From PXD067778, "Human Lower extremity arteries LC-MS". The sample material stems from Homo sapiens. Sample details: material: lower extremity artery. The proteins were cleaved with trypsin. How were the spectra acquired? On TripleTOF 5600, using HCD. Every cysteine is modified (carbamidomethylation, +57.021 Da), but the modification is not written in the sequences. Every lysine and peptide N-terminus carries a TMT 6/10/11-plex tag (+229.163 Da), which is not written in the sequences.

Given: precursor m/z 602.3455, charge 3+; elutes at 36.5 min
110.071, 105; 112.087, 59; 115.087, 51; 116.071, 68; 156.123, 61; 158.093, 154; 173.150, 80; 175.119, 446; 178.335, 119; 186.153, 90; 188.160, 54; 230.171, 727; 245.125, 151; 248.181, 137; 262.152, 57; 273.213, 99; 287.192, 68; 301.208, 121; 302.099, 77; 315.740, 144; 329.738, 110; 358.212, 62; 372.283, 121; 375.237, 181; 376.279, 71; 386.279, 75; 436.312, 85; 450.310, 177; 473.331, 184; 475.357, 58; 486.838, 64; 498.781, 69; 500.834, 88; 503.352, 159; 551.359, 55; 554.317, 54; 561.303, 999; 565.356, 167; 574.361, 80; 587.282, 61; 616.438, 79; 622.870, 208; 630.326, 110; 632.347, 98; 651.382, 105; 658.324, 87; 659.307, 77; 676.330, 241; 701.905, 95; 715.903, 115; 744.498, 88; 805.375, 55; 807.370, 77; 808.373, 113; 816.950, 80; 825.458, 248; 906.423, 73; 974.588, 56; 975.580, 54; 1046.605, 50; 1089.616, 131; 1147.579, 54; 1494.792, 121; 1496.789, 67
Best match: AKLQTEN[+0.9840]GELSR [99%]
Elemental formula: C71[13C]8H135N19[15N]2O26; Explained intensity: 57%; Backbone bonds with an ion: 11 of 11
Peaks accounted for: 112.087 (imm(R-NH3)), 158.093 (y1-NH3), 175.119 (y1), 230.171 (tag ion), 245.125 (y2-NH3), 262.152 (y2), 273.213 (a1), 301.208 (b1), 302.099 (internal-EN[+0.9840]G), 329.738 (b2++), 358.212 (y3-NH3), 375.237 (y3), 386.279 (b3++), 450.310 (b4++), 500.834 (b5++), 561.303 (y5), 565.356 (b6++), 622.870 (b7++), 651.382 (b8++), 658.324 (y6-H2O), 659.307 (y6-NH3), 676.330 (y6), 715.903 (b9++), 805.375 (y7), 906.423 (y8)